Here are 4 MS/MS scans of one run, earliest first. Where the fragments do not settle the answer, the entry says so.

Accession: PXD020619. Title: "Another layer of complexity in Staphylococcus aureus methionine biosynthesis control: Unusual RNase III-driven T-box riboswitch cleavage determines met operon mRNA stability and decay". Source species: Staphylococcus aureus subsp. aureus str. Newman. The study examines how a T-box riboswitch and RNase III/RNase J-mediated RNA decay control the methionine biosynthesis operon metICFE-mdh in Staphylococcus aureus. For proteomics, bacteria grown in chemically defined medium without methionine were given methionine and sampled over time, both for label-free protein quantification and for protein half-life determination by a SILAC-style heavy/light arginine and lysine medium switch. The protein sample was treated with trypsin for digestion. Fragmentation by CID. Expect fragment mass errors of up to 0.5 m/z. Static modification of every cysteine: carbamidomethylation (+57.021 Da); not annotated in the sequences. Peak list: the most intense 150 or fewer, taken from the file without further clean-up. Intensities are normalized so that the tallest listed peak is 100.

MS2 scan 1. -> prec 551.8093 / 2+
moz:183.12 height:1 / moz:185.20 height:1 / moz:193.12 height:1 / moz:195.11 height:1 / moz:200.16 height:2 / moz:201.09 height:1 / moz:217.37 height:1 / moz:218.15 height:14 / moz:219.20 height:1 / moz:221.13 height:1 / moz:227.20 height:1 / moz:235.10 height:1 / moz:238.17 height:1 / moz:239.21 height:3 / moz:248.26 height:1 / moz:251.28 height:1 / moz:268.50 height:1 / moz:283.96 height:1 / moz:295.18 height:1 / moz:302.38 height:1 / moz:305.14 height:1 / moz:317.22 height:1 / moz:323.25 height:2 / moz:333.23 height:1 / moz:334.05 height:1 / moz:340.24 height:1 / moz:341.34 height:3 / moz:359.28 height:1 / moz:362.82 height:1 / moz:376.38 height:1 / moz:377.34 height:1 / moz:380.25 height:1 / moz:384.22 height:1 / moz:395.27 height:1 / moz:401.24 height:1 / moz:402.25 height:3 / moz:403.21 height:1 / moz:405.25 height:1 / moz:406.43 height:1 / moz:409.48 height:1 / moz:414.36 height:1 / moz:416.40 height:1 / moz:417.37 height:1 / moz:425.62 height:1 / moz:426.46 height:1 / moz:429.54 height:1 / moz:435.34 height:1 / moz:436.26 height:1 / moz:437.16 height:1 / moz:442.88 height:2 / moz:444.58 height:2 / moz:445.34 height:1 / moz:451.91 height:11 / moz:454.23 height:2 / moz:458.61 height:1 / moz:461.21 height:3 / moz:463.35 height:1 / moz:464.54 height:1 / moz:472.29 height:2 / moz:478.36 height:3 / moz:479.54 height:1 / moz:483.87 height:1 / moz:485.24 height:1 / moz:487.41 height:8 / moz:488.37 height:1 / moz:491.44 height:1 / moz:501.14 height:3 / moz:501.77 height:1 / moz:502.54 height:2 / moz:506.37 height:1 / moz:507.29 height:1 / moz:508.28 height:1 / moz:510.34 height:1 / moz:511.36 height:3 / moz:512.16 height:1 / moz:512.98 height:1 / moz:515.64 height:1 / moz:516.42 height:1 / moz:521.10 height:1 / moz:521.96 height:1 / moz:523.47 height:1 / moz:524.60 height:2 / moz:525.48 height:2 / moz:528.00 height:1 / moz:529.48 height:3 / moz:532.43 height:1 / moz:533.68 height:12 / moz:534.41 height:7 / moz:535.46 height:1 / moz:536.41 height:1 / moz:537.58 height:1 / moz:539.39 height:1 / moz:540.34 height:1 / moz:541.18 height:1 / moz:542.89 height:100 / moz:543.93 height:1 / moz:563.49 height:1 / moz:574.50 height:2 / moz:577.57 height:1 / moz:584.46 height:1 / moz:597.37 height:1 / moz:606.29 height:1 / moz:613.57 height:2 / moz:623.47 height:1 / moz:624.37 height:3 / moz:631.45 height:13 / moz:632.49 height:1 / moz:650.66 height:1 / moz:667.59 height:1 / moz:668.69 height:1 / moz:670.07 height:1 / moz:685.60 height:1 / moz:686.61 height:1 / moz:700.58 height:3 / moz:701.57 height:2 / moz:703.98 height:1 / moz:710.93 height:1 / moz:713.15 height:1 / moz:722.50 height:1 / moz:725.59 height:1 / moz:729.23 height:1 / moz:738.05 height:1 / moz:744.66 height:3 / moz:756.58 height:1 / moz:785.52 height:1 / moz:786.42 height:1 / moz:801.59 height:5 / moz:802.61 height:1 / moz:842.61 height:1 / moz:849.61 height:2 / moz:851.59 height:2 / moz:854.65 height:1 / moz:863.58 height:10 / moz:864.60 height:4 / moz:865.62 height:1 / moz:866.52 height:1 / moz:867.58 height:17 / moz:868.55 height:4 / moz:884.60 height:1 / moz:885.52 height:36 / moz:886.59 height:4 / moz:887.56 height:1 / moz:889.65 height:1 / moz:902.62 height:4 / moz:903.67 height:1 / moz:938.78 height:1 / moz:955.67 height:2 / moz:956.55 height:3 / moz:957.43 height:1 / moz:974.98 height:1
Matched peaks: y2 at 218.15, y4 at 461.21, y6 at 631.45, y7 at 744.66, y8 at 801.59, y9 at 902.62, y9++ at 451.91, y10++ at 487.41, b9 at 885.52, b10 at 956.55, y6-H2O at 613.57, y9-H2O++ at 442.88, b4-H2O at 341.34, b5-H2O at 454.23, b6-H2O at 511.36, b7-H2O at 624.37, b9-H2O at 867.58, parent-H2O++ at 542.89, b6-H2O 13C at 512.16, y6 13C at 632.49, y8 13C at 802.61, b9 13C at 886.59, y9 13C at 903.67, b10 13C at 957.43
Peptide: EATGLGLKDAK (very high)
Monoisotopic mass: 1101.6030 Da; Protein's organism: Staphylococcus aureus

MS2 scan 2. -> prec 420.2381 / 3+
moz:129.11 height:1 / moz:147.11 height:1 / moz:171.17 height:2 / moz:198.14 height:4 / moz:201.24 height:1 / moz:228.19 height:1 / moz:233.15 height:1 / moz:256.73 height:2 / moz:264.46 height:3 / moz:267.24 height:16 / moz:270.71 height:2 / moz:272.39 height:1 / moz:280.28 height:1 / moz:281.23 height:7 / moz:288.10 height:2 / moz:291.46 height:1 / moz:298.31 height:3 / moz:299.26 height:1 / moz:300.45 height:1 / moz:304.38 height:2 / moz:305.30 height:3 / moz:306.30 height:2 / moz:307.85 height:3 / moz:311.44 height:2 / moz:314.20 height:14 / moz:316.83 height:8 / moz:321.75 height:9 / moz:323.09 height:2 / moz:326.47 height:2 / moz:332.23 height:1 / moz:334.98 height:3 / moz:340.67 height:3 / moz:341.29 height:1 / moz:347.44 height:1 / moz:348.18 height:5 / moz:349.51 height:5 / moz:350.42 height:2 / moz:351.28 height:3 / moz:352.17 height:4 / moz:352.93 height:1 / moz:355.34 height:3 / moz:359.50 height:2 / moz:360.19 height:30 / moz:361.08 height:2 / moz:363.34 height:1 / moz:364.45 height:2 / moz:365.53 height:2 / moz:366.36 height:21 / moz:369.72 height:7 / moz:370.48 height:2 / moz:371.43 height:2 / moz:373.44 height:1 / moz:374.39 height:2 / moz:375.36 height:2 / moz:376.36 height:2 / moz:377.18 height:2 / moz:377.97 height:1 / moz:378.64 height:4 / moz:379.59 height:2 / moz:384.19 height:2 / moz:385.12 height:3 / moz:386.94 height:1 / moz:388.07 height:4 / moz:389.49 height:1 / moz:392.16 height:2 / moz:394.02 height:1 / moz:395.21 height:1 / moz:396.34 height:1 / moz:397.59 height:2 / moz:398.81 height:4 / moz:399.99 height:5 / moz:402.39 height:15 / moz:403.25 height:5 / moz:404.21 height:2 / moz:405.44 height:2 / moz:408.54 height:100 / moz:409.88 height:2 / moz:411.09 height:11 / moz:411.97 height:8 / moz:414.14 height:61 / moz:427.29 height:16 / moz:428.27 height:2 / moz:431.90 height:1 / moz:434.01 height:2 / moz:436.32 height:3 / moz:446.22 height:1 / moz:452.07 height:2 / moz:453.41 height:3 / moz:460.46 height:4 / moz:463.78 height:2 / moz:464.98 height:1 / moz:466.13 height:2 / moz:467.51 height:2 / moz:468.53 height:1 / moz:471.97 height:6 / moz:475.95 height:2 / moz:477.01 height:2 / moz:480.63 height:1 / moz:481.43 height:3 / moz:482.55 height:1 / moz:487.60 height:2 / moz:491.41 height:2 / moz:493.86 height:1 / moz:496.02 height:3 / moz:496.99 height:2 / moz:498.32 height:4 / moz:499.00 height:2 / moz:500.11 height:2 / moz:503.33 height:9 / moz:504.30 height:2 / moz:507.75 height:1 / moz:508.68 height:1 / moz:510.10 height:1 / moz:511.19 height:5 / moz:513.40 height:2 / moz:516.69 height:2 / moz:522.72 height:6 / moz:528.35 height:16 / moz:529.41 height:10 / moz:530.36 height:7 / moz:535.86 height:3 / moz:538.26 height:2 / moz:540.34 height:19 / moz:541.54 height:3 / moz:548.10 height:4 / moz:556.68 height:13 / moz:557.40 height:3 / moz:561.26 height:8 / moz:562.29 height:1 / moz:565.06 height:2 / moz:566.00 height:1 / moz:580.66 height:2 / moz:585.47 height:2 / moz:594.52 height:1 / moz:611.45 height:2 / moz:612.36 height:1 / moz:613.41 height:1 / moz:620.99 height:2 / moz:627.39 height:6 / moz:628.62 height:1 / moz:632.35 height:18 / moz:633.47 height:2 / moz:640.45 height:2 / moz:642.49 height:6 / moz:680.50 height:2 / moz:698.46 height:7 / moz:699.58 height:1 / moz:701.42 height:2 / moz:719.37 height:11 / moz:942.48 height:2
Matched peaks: y4 at 503.33, y5 at 632.35, y6 at 719.37, y6++ at 360.19, b5 at 427.29, b6 at 540.34, b6++ at 270.71, b7 at 627.39, b7++ at 314.20, b3-H2O at 281.23, b11++ or y11-H2O++ at 556.68, parent-H2O+++ at 414.14, b5 13C at 428.27, y4 13C at 504.30, b6 13C at 541.54, y5 13C at 633.47
Peptide: KAVAGLSEDQLK (very high)
Monoisotopic mass: 1257.6929 Da; Protein's organism: Staphylococcus aureus

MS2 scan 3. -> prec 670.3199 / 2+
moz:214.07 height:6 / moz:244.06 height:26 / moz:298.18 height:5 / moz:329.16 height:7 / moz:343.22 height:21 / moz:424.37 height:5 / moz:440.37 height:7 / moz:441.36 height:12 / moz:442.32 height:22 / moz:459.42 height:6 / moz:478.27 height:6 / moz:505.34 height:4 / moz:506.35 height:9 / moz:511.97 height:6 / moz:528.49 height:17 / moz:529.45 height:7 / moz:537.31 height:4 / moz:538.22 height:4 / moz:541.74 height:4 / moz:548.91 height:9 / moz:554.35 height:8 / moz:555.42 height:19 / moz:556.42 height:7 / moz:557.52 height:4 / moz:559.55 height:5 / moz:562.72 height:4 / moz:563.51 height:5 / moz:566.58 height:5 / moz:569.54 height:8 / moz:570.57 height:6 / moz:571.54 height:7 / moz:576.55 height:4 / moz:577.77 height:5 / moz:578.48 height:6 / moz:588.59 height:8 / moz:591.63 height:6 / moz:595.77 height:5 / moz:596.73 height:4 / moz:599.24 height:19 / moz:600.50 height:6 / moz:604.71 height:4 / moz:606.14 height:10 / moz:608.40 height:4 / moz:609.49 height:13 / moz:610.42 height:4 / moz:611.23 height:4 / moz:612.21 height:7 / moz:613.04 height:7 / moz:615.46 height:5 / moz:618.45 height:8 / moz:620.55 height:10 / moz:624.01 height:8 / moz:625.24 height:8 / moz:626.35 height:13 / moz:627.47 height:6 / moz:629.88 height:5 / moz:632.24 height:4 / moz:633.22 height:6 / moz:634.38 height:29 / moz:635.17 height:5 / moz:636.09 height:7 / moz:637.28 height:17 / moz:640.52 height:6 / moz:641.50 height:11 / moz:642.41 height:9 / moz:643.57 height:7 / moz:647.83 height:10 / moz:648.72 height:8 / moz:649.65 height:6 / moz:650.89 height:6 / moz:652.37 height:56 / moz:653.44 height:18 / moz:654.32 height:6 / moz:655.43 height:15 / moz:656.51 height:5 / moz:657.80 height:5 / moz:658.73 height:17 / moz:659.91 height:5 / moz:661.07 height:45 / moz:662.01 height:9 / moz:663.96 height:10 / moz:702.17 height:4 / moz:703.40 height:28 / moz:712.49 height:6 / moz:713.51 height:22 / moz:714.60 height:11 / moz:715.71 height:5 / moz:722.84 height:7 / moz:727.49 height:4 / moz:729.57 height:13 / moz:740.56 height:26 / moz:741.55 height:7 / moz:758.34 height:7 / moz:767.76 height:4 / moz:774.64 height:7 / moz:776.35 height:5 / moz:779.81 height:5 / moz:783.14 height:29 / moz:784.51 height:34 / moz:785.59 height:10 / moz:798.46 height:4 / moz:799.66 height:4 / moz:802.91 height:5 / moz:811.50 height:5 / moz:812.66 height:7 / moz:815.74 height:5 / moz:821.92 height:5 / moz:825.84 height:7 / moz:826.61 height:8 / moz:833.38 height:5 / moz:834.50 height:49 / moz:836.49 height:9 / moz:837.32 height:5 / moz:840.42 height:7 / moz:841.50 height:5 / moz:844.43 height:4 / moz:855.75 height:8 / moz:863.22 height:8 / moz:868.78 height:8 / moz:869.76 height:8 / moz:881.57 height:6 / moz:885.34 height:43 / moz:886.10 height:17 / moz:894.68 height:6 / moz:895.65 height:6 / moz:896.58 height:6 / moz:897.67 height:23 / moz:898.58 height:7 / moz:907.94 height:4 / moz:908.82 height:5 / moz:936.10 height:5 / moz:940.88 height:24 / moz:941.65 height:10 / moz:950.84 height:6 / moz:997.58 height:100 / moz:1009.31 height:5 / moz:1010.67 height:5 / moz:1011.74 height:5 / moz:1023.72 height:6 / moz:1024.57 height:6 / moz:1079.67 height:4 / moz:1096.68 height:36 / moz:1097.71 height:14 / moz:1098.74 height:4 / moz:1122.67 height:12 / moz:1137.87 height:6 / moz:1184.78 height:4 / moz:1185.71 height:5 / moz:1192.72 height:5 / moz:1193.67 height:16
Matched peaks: y4 at 459.42, y6 at 703.40, y7 at 834.50, y8 at 997.58, y9 at 1096.68, y9++ at 548.91, b2 at 244.06, b3 at 343.22, b4 at 506.35, b5 at 637.28, b9 at 1122.67, b10 at 1193.67, y4-H2O at 441.36, y4-NH3 at 442.32, a4 at 478.27, parent-H2O++ at 661.07, y9 13C at 1097.71
Peptide: GWVYMDEQIAK (very high)
Monoisotopic mass: 1338.6278 Da; Protein's organism: Staphylococcus aureus

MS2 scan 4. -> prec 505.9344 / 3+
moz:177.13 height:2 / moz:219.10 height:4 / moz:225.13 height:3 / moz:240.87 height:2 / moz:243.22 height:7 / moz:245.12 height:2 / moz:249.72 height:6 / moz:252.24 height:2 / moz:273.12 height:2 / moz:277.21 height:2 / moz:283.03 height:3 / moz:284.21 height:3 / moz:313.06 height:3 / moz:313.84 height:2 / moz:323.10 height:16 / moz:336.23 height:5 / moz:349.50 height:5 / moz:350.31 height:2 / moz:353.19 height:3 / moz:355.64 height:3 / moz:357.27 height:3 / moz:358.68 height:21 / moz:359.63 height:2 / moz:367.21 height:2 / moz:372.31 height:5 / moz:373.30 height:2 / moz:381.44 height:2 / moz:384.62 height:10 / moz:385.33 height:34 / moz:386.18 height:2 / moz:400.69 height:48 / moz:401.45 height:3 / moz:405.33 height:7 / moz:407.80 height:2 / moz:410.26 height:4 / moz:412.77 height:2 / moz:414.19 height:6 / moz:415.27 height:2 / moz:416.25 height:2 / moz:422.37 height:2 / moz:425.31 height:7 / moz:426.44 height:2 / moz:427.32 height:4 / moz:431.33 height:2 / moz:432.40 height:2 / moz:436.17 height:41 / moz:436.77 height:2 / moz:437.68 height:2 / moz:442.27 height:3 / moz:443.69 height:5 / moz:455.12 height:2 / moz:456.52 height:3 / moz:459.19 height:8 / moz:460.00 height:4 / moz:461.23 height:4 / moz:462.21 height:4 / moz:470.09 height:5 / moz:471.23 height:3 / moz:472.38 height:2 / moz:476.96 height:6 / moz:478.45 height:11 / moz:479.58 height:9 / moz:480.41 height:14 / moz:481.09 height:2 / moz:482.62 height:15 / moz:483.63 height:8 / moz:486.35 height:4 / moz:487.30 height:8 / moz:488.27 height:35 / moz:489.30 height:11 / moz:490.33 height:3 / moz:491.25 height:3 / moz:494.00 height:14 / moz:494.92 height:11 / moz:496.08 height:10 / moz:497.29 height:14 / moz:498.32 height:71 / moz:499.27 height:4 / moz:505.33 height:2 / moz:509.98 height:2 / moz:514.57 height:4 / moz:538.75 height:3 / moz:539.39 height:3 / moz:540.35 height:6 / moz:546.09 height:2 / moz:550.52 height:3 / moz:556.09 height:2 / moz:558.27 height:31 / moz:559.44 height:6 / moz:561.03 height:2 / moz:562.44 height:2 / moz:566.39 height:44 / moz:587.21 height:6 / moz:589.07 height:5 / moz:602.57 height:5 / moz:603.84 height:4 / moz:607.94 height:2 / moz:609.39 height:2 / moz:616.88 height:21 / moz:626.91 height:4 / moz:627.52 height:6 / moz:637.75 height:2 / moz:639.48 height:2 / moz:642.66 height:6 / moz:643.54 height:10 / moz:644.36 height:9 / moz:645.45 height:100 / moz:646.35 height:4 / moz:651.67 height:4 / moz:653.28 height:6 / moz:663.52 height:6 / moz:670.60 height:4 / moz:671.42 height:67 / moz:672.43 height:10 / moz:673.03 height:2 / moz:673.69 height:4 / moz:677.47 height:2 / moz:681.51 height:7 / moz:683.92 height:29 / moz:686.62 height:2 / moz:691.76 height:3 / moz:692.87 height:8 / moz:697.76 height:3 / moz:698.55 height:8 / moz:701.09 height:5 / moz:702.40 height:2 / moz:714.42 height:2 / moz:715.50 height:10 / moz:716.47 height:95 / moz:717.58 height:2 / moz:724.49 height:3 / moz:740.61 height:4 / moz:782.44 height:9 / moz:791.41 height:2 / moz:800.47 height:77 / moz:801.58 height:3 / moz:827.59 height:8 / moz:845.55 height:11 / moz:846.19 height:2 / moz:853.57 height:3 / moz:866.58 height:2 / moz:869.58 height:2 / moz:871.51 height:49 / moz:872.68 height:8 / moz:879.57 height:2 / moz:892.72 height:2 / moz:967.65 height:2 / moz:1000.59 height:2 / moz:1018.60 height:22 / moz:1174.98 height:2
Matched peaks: no assignments
Peptide: no confident match